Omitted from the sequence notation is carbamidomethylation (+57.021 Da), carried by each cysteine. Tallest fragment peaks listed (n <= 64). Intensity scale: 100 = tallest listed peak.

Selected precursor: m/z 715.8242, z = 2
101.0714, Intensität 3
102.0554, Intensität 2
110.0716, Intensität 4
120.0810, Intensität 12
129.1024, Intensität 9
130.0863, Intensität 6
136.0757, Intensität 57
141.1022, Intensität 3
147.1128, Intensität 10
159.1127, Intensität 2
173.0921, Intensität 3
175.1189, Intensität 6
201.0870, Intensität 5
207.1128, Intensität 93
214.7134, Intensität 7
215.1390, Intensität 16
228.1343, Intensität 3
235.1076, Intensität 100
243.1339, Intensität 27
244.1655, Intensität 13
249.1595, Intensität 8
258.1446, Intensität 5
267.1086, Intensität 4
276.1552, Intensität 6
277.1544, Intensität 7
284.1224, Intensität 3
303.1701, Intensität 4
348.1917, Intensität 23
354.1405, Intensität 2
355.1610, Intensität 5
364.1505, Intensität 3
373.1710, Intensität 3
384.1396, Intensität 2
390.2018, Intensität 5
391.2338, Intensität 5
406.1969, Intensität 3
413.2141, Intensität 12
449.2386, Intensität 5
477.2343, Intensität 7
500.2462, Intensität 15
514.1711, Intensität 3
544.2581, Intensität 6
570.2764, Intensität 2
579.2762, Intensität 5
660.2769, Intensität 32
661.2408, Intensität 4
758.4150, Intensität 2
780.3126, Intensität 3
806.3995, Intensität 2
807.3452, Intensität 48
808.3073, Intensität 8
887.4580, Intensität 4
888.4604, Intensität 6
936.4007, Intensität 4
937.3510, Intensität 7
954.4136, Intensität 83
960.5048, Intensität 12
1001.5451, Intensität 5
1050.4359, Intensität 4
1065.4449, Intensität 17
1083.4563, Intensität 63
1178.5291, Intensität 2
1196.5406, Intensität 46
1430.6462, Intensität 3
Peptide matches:
#1 AYLEFFCSHEK - 99%
Mods: only the fixed ones | Molecular formula: C66H91N15O19S | Calculated monoisotopic mass: 1429.6336 Da | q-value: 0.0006 | Order not fixed by the main ion series: A1-Y2
Annotated peaks: imm E 102.0554, imm H 110.0716, imm F 120.0810, y1-H2O 129.1024, y1-NH3 130.0863, imm Y 136.0757, y1 147.1128, a2 207.1128, LE-CO internal 215.1390, b2 235.1076, LE internal 243.1339, YL-CO internal 249.1595, y2-H2O 258.1446, HE internal 267.1086, y2 276.1552, YL internal 277.1544, b3 348.1917, SHE internal 354.1405, LEF internal 390.2018, YLE internal 406.1969, y3 413.2141, a4 449.2386, b4 477.2343, y4 500.2462, CSHE internal 514.1711, y5 660.2769, y6 807.3452, y7-H2O 936.4007, y7 954.4136, y8-H2O 1065.4449, y8 1083.4563, y9-H2O 1178.5291, y9 1196.5406, prec 1430.6462

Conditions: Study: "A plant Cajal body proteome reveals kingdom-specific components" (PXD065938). Sample origin: Nicotiana benthamiana. Conditions of this sample: material: leaf; extract: streptavidin-enriched biotinylated proteins; treatment: biotin labelling; method: Q Exactive HF, top7; pooled peak list. For digestion, trypsin was used. Note that fragments of known charge are reported as if singly charged.